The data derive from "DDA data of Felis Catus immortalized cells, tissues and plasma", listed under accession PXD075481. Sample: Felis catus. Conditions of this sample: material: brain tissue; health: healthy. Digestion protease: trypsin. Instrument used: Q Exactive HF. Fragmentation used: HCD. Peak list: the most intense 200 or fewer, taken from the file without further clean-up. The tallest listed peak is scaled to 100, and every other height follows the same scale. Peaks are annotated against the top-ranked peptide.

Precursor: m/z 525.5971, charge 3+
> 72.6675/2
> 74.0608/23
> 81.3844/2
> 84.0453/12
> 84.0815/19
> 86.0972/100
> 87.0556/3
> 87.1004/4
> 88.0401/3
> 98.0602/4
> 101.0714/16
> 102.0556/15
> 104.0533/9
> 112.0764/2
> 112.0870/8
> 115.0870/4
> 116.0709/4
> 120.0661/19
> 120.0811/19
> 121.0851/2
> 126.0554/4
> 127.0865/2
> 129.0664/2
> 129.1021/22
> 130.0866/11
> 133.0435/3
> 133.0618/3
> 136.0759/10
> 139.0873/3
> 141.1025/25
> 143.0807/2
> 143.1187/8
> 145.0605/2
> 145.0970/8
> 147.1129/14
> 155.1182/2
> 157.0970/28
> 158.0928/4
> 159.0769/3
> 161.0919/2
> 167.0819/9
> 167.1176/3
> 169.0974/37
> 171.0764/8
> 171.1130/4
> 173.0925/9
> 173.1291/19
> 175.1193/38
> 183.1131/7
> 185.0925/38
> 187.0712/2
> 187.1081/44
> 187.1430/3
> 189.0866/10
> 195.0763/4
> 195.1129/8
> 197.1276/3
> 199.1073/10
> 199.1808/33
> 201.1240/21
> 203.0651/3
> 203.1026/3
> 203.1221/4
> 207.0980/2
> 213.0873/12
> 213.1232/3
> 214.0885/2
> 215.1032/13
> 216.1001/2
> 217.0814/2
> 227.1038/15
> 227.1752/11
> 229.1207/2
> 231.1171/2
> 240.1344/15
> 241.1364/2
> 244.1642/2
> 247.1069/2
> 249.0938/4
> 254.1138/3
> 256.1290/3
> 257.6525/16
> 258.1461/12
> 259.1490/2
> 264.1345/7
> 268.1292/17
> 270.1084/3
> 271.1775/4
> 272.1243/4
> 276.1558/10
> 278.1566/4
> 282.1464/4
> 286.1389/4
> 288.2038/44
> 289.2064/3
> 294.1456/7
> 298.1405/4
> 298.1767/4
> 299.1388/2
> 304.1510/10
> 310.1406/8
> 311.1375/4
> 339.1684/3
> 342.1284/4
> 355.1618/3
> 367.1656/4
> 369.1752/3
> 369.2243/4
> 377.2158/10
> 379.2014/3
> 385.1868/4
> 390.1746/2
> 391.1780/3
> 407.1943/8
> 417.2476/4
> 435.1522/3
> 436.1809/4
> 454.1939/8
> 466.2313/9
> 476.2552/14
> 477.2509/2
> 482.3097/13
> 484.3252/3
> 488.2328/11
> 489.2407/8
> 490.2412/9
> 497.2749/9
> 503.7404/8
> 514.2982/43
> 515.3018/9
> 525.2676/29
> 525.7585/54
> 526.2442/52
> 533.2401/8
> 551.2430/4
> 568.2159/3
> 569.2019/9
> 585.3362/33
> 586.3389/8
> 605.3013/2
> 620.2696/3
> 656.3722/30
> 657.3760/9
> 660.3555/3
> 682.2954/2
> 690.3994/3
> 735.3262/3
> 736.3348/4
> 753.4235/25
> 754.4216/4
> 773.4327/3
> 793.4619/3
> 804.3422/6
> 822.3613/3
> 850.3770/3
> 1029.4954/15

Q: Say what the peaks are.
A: 175.1193 is y1 +R, 288.2038 is y2 +I, 417.2476 is y3 +E, 514.2982 is y4 +P, 257.6525 is y4++, 585.3362 is y5 +A, 656.3722 is y6 +A, 753.4235 is y7 +P, 377.2158 is y7++, 185.0925 is b2 +SP, 272.1243 is b3 +S, 369.1752 is b4 +P, 466.2313 is b5 +P, 735.3262 is b8 +PDG, 822.3613 is b9 +S, 158.0928 is y1-NH3, 271.1775 is y2-NH3, 497.2749 is y4-NH3, 167.0819 is b2-H2O, 254.1138 is b3-H2O, 804.3422 is b9-H2O, 157.0970 is a2, 240.1344 is int PAA, 256.1290 is int SPA, 264.1345 is int PSP-H2O, 270.1084 is int PDG, 282.1464 is int PSP, 298.1405 is int APE, 310.1406 is int PPD, 407.1943 is int PPPD, 454.1939 is int PPDGS, 551.2430 is int PPPDGS, 84.0453 is immonium E-H2O, 86.0972 is immonium L/I, 88.0401 is immonium D, 102.0556 is immonium E, 112.0870 is immonium R-NH3, 87.1004 is immonium L/I isotope, 241.1364 is int PAA isotope, 289.2064 is y2 isotope, 515.3018 is y4 isotope, 586.3389 is y5 isotope, 657.3760 is y6 isotope, 754.4216 is y7 isotope

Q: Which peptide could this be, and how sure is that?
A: SPSPPPDGSPAAPEIR, confident, 99%